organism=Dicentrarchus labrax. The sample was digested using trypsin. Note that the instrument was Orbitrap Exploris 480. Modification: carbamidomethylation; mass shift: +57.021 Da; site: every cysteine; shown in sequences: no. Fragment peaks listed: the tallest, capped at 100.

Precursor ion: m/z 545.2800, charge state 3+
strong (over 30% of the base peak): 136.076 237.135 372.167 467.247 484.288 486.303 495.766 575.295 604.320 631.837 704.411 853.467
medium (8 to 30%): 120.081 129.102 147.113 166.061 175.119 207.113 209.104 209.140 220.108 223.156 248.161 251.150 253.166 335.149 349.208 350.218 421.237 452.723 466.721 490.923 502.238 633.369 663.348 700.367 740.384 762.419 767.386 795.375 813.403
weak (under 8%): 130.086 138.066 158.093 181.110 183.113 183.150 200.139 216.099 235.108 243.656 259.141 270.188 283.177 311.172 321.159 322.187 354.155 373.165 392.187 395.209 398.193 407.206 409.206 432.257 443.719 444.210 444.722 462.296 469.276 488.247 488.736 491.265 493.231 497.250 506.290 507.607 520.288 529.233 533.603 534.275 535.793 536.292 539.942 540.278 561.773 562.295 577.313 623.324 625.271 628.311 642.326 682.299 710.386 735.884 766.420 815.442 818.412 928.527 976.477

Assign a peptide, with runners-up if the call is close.
YAHIGVYPLRECR 0.99

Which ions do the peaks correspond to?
[(175.119, "y1"), (335.149, "y2"), (497.250, "y7++"), (575.295, "y9++"), (631.837, "y10++"), (700.367, "y11++"), (467.247, "y11+++"), (735.884, "y12++"), (490.923, "y12+++"), (235.108, "b2"), (372.167, "b3"), (158.093, "y1-NH3"), (813.403, "y6-NH3"), (407.206, "y6-NH3++"), (488.247, "y7-H2O++"), (488.736, "y7-NH3++"), (354.155, "b3-H2O"), (623.324, "b6-H2O"), (577.313, "b10-NH3++"), (207.113, "a2"), (136.076, "imm(Y)")]
Probably mixed in: LRVDPANFR (2+), giving y2 322.187, b4 484.288, y5 604.320, b7 766.420, y7 818.412